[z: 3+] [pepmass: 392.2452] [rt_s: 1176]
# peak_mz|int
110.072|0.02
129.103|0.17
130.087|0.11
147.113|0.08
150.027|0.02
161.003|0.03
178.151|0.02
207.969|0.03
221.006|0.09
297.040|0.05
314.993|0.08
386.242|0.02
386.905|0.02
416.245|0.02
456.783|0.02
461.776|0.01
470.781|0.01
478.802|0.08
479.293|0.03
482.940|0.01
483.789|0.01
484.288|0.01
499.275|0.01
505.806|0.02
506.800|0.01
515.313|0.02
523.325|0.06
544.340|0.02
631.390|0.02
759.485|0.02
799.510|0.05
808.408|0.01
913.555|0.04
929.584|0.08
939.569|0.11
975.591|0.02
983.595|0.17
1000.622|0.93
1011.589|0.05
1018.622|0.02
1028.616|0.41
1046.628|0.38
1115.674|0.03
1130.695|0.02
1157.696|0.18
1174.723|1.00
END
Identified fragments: -
Proposed peptides: no peptide assigned
Neutral mass: 1173.714 Da

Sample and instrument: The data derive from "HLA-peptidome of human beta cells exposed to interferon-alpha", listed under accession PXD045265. Source species: Homo sapiens. Sample details: strain: ECN90 beta-cell line; material: pancreatic beta cells; treatment: interferon-alpha; fraction: even HPLC fractions pool. The peptides under study were measured in the absence of a protease digestion step. Note that the instrument was Q Exactive HF.